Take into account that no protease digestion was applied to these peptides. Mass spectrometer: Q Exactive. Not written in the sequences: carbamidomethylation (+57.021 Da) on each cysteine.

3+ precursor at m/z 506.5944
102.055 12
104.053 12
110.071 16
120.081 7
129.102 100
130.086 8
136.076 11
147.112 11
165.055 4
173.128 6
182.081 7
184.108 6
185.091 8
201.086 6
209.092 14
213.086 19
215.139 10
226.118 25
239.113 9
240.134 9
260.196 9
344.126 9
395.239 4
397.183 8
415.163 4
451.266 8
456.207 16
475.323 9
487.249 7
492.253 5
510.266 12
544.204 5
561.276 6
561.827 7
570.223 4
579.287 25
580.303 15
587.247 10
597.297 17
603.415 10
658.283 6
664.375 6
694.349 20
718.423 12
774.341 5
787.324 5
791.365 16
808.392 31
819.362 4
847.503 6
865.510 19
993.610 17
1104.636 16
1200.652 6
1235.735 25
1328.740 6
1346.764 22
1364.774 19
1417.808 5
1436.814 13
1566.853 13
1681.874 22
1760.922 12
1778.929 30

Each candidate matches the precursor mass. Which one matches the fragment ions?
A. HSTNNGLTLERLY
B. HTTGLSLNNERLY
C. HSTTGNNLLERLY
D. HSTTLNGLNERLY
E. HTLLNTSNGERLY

Answer: B (HTTGLSLNNERLY). Matching the b and y ions to the spectrum gives 3 for A, 9 for B, 3 for C, 4 for D and 4 for E.

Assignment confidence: secure
Explained peaks:
- y(6), 808.39
- b(6)-H2O, 579.29
- y(5), 694.35
- b(6), 597.30
- y(6)-NH3, 791.37
- immonium H, 110.07
- y(4), 580.30
- immonium E, 102.06
- b(5), 510.27
- immonium Y, 136.08
- b(2), 239.11
- y(3), 451.27
- b(4), 397.18
- y(1), 182.08
- b(5)-H2O, 492.25
Likely co-fragmented peptide: DKPDMAEIEKFDKSKLK [z=4] - y(1) 147.11, y(2) 260.20, b(4) 456.21, y(4) 475.32, b(5) 587.25, y(5) 603.42, b(6) 658.28, b(7) 787.32, y(7) 865.51, y(8) 993.61, y(10) 1235.74, y(11) 1364.77, y(13) 1566.85, y(14) 1681.87, y(15) 1778.93